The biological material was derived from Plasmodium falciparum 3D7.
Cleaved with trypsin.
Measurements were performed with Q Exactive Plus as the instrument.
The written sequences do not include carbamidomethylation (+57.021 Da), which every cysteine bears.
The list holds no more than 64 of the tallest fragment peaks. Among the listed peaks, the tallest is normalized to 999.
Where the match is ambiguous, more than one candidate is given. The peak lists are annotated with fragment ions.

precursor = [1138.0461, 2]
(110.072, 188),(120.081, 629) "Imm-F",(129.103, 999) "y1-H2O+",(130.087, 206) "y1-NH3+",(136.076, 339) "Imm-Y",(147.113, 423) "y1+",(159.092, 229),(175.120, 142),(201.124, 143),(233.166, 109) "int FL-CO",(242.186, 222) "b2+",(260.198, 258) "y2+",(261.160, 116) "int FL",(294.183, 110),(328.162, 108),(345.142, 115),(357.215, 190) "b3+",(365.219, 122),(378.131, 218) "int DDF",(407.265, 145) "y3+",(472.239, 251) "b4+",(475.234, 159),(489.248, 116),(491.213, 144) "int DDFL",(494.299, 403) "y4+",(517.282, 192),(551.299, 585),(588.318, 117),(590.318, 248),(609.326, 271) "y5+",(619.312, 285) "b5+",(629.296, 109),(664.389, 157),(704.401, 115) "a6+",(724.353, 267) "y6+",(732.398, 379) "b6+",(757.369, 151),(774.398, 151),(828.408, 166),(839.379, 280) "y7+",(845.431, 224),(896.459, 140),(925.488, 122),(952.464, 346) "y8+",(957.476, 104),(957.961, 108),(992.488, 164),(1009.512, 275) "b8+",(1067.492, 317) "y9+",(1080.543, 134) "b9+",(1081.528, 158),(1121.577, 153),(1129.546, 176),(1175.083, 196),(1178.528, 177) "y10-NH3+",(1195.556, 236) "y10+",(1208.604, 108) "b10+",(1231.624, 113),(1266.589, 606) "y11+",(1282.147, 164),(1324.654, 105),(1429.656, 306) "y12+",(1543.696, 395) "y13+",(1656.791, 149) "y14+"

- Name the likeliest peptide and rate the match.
  * LKDDFLNYAQDIDDDSFIK	high, 99%

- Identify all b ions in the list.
  b2, b3, b4, b5, b6, b8, b9 and b10.

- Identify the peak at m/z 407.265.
  The peak at m/z 407.265 belongs to y3+, i.e. the last 3 residues (FIK), charge 1+.

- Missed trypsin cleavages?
  The number of missed sites is 1: after K2.